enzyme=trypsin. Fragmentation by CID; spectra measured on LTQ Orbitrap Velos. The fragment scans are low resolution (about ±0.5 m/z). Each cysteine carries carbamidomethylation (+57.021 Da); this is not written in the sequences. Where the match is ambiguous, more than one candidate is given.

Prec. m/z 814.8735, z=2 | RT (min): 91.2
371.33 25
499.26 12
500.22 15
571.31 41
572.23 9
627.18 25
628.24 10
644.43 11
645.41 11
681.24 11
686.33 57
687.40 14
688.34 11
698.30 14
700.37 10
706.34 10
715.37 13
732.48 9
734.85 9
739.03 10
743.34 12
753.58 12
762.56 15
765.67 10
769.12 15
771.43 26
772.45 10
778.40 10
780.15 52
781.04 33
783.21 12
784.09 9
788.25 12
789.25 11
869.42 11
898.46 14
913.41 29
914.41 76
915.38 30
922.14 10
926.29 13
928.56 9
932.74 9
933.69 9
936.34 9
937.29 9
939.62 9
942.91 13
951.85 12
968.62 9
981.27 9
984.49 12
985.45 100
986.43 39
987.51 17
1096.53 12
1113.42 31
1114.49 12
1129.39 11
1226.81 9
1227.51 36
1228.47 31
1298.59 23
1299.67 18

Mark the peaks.
| m/z | ion |
|---|---|
| 371.33 | y2 |
| 500.22 | y3 |
| 571.31 | y4 |
| 686.33 | y5 |
| 914.41 | y7 |
| 985.45 | y8 |
| 1113.42 | y9 |
| 1227.51 | y10 |
| 1298.59 | y11 |
| 706.34 | y12++ |
| 715.37 | b7 |
| 1129.39 | b11 |
| 1096.53 | y9-NH3 |
| 499.26 | b5-NH3 |
| 627.18 | b6-NH3 |
| 698.30 | b7-NH3 |
| 572.23 | y4 isotope |
| 628.24 | b6-NH3 isotope |
| 687.40 | y5 isotope |
| 915.38 | y7 isotope |
| 986.43 | y8 isotope |
| 1114.49 | y9 isotope |
| 1228.47 | y10 isotope |
| 1299.67 | y11 isotope |

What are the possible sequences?
GCLANQADLDAEWR(+10) - 99%